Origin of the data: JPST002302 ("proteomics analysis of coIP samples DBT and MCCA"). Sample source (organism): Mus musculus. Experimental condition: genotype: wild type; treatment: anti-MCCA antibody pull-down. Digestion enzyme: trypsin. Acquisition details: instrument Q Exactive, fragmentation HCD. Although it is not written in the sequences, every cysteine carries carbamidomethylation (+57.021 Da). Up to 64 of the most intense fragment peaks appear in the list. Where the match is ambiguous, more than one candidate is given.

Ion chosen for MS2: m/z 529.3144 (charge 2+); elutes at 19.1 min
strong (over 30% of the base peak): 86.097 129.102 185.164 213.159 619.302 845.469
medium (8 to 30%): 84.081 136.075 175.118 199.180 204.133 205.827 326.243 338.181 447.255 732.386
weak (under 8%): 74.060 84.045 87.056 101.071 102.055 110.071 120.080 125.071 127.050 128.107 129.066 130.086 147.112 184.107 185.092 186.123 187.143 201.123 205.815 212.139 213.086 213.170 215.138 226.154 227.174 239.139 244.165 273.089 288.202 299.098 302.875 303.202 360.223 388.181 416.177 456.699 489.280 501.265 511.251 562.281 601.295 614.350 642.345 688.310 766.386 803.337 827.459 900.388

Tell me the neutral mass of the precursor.
In daltons, 1056.614, from (m/z − 1.00728) × 2.

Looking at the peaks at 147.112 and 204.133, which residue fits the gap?
The step is 57.021; glycine (G) has residue mass 57.021 and matches it.

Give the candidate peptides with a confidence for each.
VIILGDSGVGK (confident)

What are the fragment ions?
86.097,imm. L/I
185.164,a2
213.159,b2
619.302,y7
129.102,y1-H2O
845.469,y9
732.386,y8
199.180,int(II-CO)
84.081,imm. K-NH3
204.133,y2
447.255,y5
326.243,b3
227.174,int(II)
360.223,y4
147.112,y1
303.202,y3
562.281,y6
130.086,y1-NH3
601.295,y7-H2O
827.459,y9-H2O
186.123,y2-H2O

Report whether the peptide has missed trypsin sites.
No missed cleavages.

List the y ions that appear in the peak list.
y1, y2, y3, y4, y5, y6, y7, y8 and y9.

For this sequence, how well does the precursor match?
The calculated m/z comes out at 529.3162, for an error of -3.5 ppm.